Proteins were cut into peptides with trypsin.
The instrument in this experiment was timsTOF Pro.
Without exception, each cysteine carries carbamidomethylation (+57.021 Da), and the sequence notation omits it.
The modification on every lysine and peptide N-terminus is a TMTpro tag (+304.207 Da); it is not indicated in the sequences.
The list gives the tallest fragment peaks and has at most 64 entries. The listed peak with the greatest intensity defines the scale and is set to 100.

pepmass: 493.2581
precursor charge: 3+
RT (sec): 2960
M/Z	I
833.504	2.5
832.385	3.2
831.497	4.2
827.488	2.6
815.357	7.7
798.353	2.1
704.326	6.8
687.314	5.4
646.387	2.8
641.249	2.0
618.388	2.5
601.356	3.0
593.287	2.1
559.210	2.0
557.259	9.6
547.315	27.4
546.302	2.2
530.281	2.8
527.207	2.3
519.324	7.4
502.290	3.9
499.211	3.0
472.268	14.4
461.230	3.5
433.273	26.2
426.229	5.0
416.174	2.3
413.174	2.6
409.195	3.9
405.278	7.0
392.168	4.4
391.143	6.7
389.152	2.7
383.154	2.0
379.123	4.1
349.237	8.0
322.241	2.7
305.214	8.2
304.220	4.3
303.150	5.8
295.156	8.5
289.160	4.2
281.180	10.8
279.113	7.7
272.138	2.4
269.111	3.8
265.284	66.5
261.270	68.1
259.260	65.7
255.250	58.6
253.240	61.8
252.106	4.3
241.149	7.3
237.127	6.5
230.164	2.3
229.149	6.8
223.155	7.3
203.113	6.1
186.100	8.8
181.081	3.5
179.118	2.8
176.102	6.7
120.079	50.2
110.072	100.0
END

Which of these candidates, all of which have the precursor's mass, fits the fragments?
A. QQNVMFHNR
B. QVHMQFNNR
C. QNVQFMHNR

(C)
b and y ions matched: 4 for A, 2 for B and 7 for C.

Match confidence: 0.99
Fragment matches:
110.07: H immonium
120.08: F immonium
547.32: b2
433.27: b1
557.26: y4
305.21: tag ion
815.36: y6-17
519.32: a2
405.28: a1
704.33: y5
289.16: y2
409.20: y3-17
832.39: y6
530.28: b2-17
646.39: b3
618.39: a3
272.14: y2-17
416.17: int(FMH)